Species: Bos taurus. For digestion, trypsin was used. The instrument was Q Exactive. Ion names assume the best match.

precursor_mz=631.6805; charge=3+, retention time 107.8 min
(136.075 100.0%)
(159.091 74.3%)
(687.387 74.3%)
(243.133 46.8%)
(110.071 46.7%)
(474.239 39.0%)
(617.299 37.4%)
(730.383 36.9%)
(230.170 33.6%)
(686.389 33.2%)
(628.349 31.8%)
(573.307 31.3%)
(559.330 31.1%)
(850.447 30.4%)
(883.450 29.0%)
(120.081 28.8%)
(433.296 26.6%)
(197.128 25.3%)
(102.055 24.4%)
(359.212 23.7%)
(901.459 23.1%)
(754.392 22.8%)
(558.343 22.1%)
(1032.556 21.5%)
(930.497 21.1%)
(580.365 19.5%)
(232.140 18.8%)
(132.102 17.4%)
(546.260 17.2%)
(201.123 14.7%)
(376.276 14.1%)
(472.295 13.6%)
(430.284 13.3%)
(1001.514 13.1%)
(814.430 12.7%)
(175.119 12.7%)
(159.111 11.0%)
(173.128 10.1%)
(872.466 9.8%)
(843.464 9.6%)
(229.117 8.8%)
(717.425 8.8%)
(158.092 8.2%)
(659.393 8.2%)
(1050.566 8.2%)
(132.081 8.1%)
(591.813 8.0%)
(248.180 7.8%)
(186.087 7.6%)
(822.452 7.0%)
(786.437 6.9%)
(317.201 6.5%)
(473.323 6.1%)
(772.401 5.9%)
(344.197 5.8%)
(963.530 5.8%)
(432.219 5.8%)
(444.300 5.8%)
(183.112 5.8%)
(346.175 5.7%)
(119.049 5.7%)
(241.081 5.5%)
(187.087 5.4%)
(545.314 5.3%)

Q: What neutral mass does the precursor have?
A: 1892.020 Da, where the mass equals 3 times (m/z − 1.00728).

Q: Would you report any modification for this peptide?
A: Yes: a TMT 6/10/11-plex tag on the N-terminus.

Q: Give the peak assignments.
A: {"175.12": "y1", "232.14": "y2", "432.22": "y4", "546.26": "y5", "617.30": "y6", "730.38": "y7", "843.46": "y8", "930.50": "y9", "317.20": "b1", "430.28": "b2", "558.34": "b3", "687.39": "b4", "850.45": "b5", "963.53": "b6", "1050.57": "b7", "158.09": "y1-NH3", "1032.56": "b7-H2O", "659.39": "a4", "822.45": "a5", "102.06": "immonium E", "136.08": "immonium Y", "230.17": "intact tag"}

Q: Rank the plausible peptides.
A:
* [TMT6plex]-SLQEYLSILANAEGR, high, 99%
Likely also present: [TMT6plex]-EDVIWELLNHAQEHFGK[TMT6plex], charge 4, m/z 631.59; its peaks: y1 376.28, y2 433.30, b2 474.24, b3 573.31, y3 580.37, b4 686.39, y4 717.43, b5 872.47, b6 1001.51